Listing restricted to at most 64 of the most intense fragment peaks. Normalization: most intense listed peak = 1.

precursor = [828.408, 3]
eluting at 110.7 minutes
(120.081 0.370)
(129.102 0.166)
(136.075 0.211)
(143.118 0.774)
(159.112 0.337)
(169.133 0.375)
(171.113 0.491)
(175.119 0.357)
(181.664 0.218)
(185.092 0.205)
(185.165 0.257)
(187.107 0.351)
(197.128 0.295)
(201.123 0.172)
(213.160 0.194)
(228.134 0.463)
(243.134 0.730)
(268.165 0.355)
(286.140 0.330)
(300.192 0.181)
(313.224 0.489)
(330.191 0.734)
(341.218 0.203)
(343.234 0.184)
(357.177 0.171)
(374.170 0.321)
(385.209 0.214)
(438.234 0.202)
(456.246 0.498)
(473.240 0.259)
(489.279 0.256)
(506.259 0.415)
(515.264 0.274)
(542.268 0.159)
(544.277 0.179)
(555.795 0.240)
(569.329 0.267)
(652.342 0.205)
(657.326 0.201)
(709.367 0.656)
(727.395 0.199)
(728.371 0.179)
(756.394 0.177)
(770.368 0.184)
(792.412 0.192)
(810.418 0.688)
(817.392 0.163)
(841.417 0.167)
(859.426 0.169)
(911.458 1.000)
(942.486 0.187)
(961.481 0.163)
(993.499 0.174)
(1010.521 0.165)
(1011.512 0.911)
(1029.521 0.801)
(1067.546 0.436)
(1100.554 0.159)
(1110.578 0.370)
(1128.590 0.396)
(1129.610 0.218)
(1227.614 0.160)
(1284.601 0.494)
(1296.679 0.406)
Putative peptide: PSVPFEVAC(cam)LVGC(cam)GVTTGYGSAVR [0.99]
Mods: carbamidomethylation on C9 and carbamidomethylation on C13
Formula: C108H171N29O34S2
Theoretical neutral mass: 2482.1985 Da
Intensity explained: 32%
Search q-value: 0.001
Protein: Alcohol dehydrogenase B (adhB, P9WQC7)
Species: Mycobacterium tuberculosis
Termini: one end was not made by the enzyme
Order taken from the database: P1-S2, V3-E6, A8-L10, G12-C13, G20-V23
Fragment ions:
- 175.12: y(1)
- 489.28: y(5)
- 652.34: y(6)
- 709.37: y(7)
- 810.42: y(8)
- 911.46: y(9)
- 1010.52: y(10)
- 1067.55: y(11)
- 1284.60: y(13)
- 185.09: b(2)
- 657.33: b(6)
- 756.39: b(7)
- 1100.55: b(10)
- 792.41: y(8)-H2O
- 993.50: y(10)-NH3
- 374.17: int(PFE)
- 473.24: int(VPFE)
- 544.28: int(PFEVA)
- 120.08: F immonium
- 136.08: Y immonium

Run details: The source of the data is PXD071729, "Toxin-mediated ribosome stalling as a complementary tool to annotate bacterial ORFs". Material from Mycobacterium tuberculosis H37Rv was analysed. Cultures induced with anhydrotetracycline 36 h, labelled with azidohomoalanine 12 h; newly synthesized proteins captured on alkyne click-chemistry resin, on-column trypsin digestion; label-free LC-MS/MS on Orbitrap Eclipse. Digest: trypsin. These spectra were measured on Orbitrap Eclipse.